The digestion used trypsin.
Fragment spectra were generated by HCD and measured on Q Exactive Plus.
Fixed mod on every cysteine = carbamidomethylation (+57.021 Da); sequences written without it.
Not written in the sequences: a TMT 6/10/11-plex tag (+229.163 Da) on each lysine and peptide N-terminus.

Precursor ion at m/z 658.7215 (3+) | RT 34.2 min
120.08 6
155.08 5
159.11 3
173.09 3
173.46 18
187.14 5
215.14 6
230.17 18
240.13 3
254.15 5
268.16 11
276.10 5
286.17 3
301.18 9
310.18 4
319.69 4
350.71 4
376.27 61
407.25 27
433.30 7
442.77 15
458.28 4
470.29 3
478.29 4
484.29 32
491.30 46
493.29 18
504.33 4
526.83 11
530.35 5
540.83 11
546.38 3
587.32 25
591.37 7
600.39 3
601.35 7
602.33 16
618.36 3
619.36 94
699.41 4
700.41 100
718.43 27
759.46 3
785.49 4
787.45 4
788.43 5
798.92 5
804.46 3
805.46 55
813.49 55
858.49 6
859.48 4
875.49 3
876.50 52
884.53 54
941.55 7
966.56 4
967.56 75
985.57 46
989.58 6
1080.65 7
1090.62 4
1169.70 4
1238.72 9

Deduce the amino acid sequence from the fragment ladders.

Precursor m/z 658.7215, charge 3+, neutral mass 1973.143 Da.

In the y series, reading runs from the C-terminus and begins at water plus a proton (19.018):
y1 376.27: +357.25 = K(+229.16)
y2 491.30: +115.03 = D
y3 619.36: +128.06 = Q
y4 718.43: +99.07 = V
y5 805.46: +87.03 = S
y6 876.50: +71.04 = A
y7 989.58: +113.08 = L/I
y8 1090.62: +101.04 = T
From: last y ion; to: whole peptide (MH+); difference: 883.53 = a gap (residues unknown)

The b-ion series, read from the N-terminus, with a start of 1.007 (one proton):
b2 458.28: +457.27 = a gap (could be D + L/I, or E + V, or M + P, after taking off the terminal +229.16, in either order)
b3 587.32: +129.04 = E
b4 700.41: +113.09 = L/I
b5 813.49: +113.08 = L/I
b6 884.53: +71.04 = A
b7 985.57: +101.04 = T
b9 1169.70: +184.13 = a gap (could be A + L/I, in either order)

That gives (457.27 Da)ELLATLASVQDK; these steps do not settle the rest. Each L may be isoleucine.

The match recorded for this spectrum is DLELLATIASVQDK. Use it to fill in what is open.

457.27: [TMT6plex]-DL, 457.274 by calculation
Peptide mass: 1973.145 Da (calculated).

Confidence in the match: 99%
Fragment matches:
376.27 y1
491.30 y2
619.36 y3
310.18 y3^2
718.43 y4
805.46 y5
876.50 y6
989.58 y7
1090.62 y8
458.28 b2
587.32 b3
700.41 b4
813.49 b5
884.53 b6
985.57 b7
1169.70 b9
601.35 y3-H2O
602.33 y3-NH3
301.18 y3-H2O^2
787.45 y5-H2O
788.43 y5-NH3
858.49 y6-H2O
859.48 y6-NH3
967.56 b7-H2O
1080.65 b8-H2O
1238.72 b10-H2O
785.49 a5
155.08 internal AT-H2O
173.09 internal AT
187.14 internal TI-CO
215.14 internal TI
268.16 internal LAT-H2O
286.17 internal LAT
230.17 cleaved tag